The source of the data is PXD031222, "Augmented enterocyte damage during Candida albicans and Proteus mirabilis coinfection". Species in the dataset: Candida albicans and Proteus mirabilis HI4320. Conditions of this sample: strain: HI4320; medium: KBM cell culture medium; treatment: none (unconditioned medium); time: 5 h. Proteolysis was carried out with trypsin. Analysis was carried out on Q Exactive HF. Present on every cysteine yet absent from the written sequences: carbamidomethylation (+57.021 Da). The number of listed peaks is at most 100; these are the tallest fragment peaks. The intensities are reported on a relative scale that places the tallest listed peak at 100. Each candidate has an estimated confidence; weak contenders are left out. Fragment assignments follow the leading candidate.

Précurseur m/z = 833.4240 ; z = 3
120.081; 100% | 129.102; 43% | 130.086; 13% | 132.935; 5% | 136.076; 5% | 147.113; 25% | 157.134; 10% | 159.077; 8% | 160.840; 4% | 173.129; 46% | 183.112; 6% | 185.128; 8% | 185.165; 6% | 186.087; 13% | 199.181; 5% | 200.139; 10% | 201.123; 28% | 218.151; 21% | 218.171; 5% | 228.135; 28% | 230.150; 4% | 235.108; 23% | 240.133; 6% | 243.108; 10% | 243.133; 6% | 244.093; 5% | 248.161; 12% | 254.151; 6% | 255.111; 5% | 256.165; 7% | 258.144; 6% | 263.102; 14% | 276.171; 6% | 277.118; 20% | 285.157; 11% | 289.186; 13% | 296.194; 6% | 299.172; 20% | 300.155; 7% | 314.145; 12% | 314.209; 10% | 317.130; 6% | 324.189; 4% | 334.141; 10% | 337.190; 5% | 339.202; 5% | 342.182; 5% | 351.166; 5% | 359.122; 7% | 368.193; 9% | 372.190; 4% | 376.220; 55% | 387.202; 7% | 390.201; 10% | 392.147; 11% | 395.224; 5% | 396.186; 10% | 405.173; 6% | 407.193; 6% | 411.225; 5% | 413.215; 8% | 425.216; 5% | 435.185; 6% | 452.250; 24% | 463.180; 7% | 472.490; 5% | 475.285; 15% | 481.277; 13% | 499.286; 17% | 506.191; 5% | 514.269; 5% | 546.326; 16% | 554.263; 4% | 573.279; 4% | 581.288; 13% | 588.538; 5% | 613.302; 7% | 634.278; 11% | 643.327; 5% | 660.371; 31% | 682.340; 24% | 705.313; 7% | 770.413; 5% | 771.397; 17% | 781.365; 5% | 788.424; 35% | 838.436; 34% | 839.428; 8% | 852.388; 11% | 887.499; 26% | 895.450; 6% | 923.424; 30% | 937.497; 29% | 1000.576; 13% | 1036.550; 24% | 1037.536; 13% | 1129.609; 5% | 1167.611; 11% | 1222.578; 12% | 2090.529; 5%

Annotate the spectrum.
ion	m/z
y1 +K	147.113
y2 +A	218.151
y3 +A	289.186
y4 +S	376.220
y5 +V	475.285
y6 +A	546.326
y7 +N	660.371
y8 +Q	788.424
y9 +V	887.499
y10 +L	1000.576
y11 +E	1129.609
b2 +FK	276.171
b5 +DQD	634.278
b6 +F	781.365
b7 +A	852.388
b8 +A	923.424
b11 +IAD	1222.578
y1-H2O	129.102
y1-NH3	130.086
y2-H2O	200.139
y2-NH3	201.123
y8-H2O	770.413
y8-NH3	771.397
int. AVS-H2O	240.133
int. AAI	256.165
int. AVS	258.144
int. NAV	285.157
int. IAD	300.155
int. QNA	314.145
int. DFA	334.141
int. DQD	359.122
int. KDQ	372.190
int. FEL	390.201
int. DFE	392.147
int. VQNA	413.215
int. ADFE	463.180
int. DQDF	506.191
immonium F	120.081

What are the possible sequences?
FKDQDFAAIADFELVQNAVSAAK - 99%
Looks chimeric with: SLLNAMVVGVTEGFTK, charge 2, m/z 833.45; its peaks: y2 248.161, b3 314.209, y4 452.250, b5 499.286, y6 682.340, y8 838.436, y9 937.497, y11 1167.611